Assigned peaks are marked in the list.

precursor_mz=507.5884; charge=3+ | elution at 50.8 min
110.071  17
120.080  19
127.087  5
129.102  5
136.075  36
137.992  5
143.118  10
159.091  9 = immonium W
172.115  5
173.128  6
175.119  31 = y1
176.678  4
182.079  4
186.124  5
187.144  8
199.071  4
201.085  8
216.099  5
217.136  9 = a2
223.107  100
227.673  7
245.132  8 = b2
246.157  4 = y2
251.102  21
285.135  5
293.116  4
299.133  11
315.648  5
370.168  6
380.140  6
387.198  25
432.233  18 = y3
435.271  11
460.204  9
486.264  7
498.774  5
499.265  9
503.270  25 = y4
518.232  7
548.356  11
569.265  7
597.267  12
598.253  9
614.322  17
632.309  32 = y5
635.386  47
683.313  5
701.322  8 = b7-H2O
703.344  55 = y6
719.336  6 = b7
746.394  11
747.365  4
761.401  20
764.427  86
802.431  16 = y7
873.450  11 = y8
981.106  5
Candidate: MLSNTTAVAEAWAR
Estimated probability: 99%
Chemical formula: C65H105N19O21S
Error: -1.3 ppm
Backbone bonds with an ion: 9 of 13
Protein match: Tubulin alpha-1C chain (TUBA1C, Q9BQE3)
Residues: 377-390
Observed mass: 1519.743 Da
Cleavage: one end was not made by the enzyme

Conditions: Sample origin: Homo sapiens. Sample details: material: colon biopsy tissue; clinical group: severe ulcerative colitis; treatment: none (no infliximab history). The proteins underwent trypsin digestion. Tandem mass spectra were obtained on Orbitrap Exploris 480 by means of HCD fragmentation.